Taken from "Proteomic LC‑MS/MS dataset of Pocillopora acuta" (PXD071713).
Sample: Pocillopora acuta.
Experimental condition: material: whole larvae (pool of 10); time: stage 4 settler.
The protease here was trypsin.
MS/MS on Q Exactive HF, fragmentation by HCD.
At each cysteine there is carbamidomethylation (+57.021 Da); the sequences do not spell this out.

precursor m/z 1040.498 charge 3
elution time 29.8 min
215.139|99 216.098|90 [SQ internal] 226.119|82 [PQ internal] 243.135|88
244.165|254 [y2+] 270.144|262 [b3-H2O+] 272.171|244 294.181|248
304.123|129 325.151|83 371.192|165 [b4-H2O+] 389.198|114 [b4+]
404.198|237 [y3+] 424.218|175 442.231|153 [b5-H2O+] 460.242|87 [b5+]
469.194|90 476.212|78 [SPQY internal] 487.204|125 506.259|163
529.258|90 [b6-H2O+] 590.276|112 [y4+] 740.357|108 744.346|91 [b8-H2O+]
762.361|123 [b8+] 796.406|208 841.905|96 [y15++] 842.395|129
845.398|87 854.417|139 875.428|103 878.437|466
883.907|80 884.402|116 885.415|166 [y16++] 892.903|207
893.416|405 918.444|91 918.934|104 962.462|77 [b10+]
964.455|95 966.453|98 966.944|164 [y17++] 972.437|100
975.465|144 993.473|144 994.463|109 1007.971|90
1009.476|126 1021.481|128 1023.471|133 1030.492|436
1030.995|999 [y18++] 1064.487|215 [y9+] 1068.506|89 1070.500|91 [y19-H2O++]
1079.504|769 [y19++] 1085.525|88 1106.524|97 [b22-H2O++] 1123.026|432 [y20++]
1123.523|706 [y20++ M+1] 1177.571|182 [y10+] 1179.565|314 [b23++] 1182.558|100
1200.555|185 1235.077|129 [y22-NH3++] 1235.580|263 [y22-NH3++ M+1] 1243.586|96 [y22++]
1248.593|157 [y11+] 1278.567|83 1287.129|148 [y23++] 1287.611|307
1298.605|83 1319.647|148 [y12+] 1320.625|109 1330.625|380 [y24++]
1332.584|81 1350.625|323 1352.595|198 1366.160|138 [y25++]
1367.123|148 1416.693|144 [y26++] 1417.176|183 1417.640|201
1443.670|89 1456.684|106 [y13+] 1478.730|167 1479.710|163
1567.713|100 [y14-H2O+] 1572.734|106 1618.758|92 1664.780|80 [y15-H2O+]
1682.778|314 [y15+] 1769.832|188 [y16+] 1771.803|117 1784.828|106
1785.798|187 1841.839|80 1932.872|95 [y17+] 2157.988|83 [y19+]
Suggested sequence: STVTASSQLSPQYSPEHAALSSQTAWCPK
Posterior probability: 99%
Lower-ranked matches: nothing close
Theoretical neutral mass: 3118.4666 Da
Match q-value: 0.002
Neutral mass: 3118.472 Da